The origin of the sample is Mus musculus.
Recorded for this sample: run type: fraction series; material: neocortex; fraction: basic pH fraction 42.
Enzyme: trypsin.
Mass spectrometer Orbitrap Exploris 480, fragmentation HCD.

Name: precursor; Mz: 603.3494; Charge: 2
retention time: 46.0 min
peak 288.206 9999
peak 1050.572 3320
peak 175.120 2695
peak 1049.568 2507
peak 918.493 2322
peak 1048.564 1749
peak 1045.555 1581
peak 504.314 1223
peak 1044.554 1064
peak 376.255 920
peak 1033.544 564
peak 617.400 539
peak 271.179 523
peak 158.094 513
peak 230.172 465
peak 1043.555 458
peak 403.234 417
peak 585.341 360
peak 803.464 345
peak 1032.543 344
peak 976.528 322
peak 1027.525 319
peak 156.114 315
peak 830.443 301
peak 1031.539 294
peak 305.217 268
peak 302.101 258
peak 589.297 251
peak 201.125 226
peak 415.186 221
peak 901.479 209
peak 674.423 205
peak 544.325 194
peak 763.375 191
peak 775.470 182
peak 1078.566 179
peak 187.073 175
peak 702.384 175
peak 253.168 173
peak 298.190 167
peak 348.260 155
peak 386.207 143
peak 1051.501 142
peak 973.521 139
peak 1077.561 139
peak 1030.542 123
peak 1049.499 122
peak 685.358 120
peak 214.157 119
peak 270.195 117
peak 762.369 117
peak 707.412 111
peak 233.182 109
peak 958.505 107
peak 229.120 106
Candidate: [+304.2071]-AQLGEDIR, 0.99
Modified residues: a TMTpro tag on the N-terminus; Matched intensity: 58%; Bond coverage: 7 of 7; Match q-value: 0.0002; From protein: TFG protein (Tfg, Q9Z1A1); Location: 15-22; Organism: Mus musculus; Order not shown by the fragments: none
Fragment annotation:
peak 288.206 9999 "y2"
peak 1050.572 3320 "?"
peak 175.120 2695 "y1"
peak 1049.568 2507 "?"
peak 918.493 2322 "b6"
peak 1048.564 1749 "?"
peak 1045.555 1581 "?"
peak 504.314 1223 "b2"
peak 1044.554 1064 "?"
peak 376.255 920 "b1"
peak 1033.544 564 "?"
peak 617.400 539 "b3"
peak 271.179 523 "y2-NH3"
peak 158.094 513 "y1-NH3"
peak 230.172 465 "?"
peak 1043.555 458 "?"
peak 403.234 417 "y3"
peak 585.341 360 "?"
peak 803.464 345 "b5"
peak 1032.543 344 "?"
peak 976.528 322 "?"
peak 1027.525 319 "?"
peak 156.114 315 "?"
peak 830.443 301 "y7"
peak 1031.539 294 "?"
peak 305.217 268 "whole tag"
peak 302.101 258 "internal GED"
peak 589.297 251 "y5"
peak 201.125 226 "internal DI-CO"
peak 415.186 221 "internal LGED"
peak 901.479 209 "?"
peak 674.423 205 "b4"
peak 544.325 194 "?"
peak 763.375 191 "?"
peak 775.470 182 "a5"
peak 1078.566 179 "?"
peak 187.073 175 "internal GE"
peak 702.384 175 "y6"
peak 253.168 173 "?"
peak 298.190 167 "?"
peak 348.260 155 "a1"
peak 386.207 143 "y3-NH3"
peak 1051.501 142 "?"
peak 973.521 139 "?"
peak 1077.561 139 "?"
peak 1030.542 123 "?"
peak 1049.499 122 "?"
peak 685.358 120 "y6-NH3"
peak 214.157 119 "?"
peak 270.195 117 "y2-H2O"
peak 762.369 117 "?"
peak 707.412 111 "?"
peak 233.182 109 "?"
peak 958.505 107 "?"
peak 229.120 106 "internal DI"